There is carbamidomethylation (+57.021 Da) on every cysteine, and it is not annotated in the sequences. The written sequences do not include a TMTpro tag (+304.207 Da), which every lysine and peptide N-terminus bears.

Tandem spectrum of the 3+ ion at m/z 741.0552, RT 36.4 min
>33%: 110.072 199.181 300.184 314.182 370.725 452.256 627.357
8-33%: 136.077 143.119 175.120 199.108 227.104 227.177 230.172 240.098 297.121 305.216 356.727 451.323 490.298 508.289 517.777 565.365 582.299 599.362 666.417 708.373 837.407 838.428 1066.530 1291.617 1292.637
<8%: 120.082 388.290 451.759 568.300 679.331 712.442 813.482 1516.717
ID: QGHIYMEMNFTNK (near certain)
Mods: only the fixed ones; Elemental formula: C86[13C]14H155N21[15N]4O27S2; Theoretical neutral mass: 2220.1317 Da; Explained intensity: 59%; Bonds covered: 10 of 12; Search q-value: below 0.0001
Peak assignments:
m/z 314.182: b3++
m/z 627.357: b3
m/z 110.072: immonium H
m/z 370.725: b4++
m/z 452.256: b5++
m/z 565.365: y2
m/z 490.298: b2
m/z 666.417: y3
m/z 451.323: y1
m/z 599.362: a3
m/z 305.216: whole tag
m/z 582.299: b7++
m/z 136.077: immonium Y
m/z 517.777: b6++
m/z 813.482: y4
m/z 120.082: immonium F

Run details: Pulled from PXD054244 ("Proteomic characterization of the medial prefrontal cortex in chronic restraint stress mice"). In terms of species, the sample is from Mus musculus. Recorded for this sample: material: medial prefrontal cortex. Peptides were generated by digestion with trypsin. Run on Orbitrap Fusion Lumos.